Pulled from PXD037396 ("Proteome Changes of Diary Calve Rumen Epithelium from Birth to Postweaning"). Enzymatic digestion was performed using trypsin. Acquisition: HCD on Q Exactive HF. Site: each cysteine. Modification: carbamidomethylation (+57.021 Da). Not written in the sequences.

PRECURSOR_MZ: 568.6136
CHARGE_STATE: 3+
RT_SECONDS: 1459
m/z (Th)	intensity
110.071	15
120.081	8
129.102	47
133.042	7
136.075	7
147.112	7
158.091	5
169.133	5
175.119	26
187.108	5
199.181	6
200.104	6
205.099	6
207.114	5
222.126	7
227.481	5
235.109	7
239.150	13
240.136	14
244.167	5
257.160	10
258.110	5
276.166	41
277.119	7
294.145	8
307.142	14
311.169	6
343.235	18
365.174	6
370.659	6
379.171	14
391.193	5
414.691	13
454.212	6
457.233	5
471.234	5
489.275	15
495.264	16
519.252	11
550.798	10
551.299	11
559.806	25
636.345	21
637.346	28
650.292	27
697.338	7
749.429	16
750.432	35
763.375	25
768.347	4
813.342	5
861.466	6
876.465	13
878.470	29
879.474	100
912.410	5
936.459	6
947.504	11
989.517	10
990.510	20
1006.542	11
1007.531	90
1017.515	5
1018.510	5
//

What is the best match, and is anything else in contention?
NPVHN(deam)GHALLMQDTR (fairly high, 95%)

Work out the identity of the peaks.
110.071	imm(H)
158.091	y1-NH3
175.119	y1
276.166	y2
294.145	b3-NH3
311.169	b3
370.659	b7-NH3^2
379.171	b7^2
391.193	y3
414.691	b8^2
471.234	b9^2
519.252	y4
650.292	y5
697.338	y12^2
763.375	y6
876.465	y7
947.504	y8

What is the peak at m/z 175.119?
The ion y1 gives the peak at m/z 175.119; it corresponds to the last residue (R), charge 1+.

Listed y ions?
y1, y2, y3, y4, y5, y6, y7, y8 and y12.